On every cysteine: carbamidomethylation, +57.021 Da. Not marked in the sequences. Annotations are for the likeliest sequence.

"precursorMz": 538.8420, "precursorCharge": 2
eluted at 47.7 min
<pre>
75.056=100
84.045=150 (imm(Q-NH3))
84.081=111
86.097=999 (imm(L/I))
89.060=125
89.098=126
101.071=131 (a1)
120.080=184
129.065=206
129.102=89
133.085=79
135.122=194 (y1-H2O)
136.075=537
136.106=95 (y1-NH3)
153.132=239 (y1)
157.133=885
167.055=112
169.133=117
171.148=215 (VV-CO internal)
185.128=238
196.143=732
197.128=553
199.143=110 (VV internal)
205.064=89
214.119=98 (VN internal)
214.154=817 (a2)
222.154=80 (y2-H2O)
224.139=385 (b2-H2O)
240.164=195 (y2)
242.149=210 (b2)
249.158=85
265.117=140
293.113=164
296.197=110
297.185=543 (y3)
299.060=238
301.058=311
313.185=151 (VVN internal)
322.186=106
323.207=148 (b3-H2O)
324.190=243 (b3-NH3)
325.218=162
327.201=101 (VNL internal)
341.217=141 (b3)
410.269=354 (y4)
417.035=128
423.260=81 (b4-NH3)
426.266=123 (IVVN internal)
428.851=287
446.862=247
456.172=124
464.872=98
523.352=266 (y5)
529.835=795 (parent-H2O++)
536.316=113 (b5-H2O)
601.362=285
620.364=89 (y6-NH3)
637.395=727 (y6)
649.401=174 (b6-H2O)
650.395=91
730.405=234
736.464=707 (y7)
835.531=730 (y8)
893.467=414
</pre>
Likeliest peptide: QIVVNLLGSK(+6.02) (confident)
Theoretical neutral mass: 1075.6697 Da
Intensity explained: 56%
Bonds covered: 8 of 9
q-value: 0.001
From protein: Synaptojanin-1 (Synj1, Q8CHC4)
Order not shown by the fragments: Q1-I2

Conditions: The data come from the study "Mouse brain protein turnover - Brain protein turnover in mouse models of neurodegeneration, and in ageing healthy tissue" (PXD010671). Organism(s): Mus musculus. Sample details: medium: heavy lysine (13C6-lysine) diet. Enzyme: trypsin. The instrument was Q Exactive, and the fragmentation method was HCD.